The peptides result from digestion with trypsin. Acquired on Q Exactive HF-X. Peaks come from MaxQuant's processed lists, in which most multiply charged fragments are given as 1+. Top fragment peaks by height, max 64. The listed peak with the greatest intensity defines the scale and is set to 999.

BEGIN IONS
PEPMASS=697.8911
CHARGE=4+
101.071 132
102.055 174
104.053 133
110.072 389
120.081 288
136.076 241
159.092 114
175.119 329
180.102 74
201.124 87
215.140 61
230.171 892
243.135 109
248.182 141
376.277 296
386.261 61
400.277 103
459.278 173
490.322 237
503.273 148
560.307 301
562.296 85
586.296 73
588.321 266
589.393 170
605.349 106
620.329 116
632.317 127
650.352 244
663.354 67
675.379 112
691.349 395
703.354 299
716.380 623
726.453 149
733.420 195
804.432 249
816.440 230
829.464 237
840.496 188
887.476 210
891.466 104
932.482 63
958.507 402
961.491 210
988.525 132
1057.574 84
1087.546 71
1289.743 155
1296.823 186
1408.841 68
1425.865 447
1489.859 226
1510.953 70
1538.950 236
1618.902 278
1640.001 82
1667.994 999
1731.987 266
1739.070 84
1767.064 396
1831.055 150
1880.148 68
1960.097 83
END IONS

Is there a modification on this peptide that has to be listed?
Yes, the peptide has a TMT 6/10/11-plex tag on the N-terminus and a TMT 6/10/11-plex tag on K12.

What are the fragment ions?
y1 +R = 175.119; y5 = 562.296; y6 +L = 675.379; y8 +QE = 932.482; y9 +K[+229.1629] = 1289.743; y11 +SL = 1489.859; y12 +E = 1618.902; y13 +L = 1731.987; y14 +V = 1831.055; y15 +E = 1960.097; b2 +[+229.1629]-TQ = 459.278; b3 +E = 588.321; b4 +Q = 716.380; b5 +L = 829.464; b6 +E = 958.507; b7 +V = 1057.574; imm. Q = 101.071; imm. E = 102.055; whole tag = 230.171

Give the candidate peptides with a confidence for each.
[+229.1629]-TQEQLEVLESLK[+229.1629]QELATSQR (firm, 99%)

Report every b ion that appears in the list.
b2, b3, b4, b5, b6 and b7.

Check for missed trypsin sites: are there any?
The chain stayed uncut after K12, which makes 1.

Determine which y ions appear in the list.
y1, y5, y6, y8, y9, y11, y12, y13, y14 and y15.

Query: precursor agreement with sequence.
The calculated value is m/z 697.8919, and the resulting error is -1.1 ppm.